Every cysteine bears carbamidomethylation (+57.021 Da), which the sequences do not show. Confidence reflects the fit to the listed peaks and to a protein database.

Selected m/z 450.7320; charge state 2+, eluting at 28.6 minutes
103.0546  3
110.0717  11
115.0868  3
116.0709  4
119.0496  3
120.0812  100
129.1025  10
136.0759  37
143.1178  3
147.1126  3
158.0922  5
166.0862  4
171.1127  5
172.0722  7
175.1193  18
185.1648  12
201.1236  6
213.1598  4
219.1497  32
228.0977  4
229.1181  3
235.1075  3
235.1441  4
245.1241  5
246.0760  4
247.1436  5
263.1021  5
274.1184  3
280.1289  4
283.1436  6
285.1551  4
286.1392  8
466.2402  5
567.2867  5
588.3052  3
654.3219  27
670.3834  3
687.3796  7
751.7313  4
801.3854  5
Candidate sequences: {"VFSTGFSR": "high"}
Modified residues: none
Chemical formula: C41H61N11O12
Monoisotopic mass: 899.4501 Da
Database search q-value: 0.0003
Stretches of unproven order: G5-S7
Ions assigned: 175.1193 y1; 466.2402 y4; 567.2867 y5; 654.3219 y6; 801.3854 y7; 247.1436 b2; 158.0922 y1-NH3; 245.1241 y2-NH3; 219.1497 a2; 235.1075 internal FS; 120.0812 immonium F

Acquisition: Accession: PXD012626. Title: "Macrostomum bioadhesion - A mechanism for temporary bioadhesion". Biological source: Macrostomum lignano. Experimental condition: strain: DV1. Proteins were proteolysed with trypsin. Setup: Q Exactive, HCD.